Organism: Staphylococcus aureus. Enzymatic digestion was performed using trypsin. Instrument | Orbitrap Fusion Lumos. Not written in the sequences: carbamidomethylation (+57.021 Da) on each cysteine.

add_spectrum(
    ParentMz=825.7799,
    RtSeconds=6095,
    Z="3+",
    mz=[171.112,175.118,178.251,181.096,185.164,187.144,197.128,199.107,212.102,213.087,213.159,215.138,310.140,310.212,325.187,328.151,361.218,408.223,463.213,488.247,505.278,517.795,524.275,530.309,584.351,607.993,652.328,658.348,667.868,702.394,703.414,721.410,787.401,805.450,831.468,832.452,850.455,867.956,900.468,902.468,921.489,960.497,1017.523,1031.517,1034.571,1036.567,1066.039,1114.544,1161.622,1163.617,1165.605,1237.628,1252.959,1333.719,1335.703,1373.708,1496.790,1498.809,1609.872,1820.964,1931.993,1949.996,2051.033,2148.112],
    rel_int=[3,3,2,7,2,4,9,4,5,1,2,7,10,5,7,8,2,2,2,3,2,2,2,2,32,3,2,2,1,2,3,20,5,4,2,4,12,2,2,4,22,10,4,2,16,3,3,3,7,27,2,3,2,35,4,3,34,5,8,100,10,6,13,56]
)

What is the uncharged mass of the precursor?
Multiplying (m/z − 1.00728) by 3 gives a neutral mass of 2474.318 Da.

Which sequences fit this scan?
LTIPTEPNLYK(+42.01)ELAEHPNVVR
Reliability: good

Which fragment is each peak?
[(171.11, "PT-CO internal"), (175.12, "y1+"), (181.10, "PT-H2O internal"), (187.14, "a2+"), (197.13, "b2-H2O+"), (199.11, "PT internal"), (212.10, "PN internal"), (215.14, "b2+"), (310.14, "PTE-H2O internal"), (310.21, "b3-H2O+"), (325.19, "PNL internal"), (328.15, "PTE internal"), (488.25, "PNLY internal"), (517.80, "y9++"), (584.35, "y5+"), (652.33, "PTEPNL internal"), (721.41, "y6+"), (787.40, "PNLYK(+42.01)E internal"), (805.45, "y13++"), (832.45, "y7-H2O+"), (850.46, "y7+"), (902.47, "y15-NH3++"), (921.49, "y8+"), (1017.52, "y17-NH3++"), (1034.57, "y9+"), (1066.04, "y18-NH3++"), (1163.62, "y10+"), (1333.72, "y11+"), (1496.79, "y12+"), (1609.87, "y13+"), (1820.96, "y15+"), (1931.99, "y16-H2O+"), (1950.00, "y16+"), (2051.03, "y17+"), (2148.11, "y18+")]

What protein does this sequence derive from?
Fructose-bisphosphate aldolase class 1 (fda, P67472), residues 213 to 233.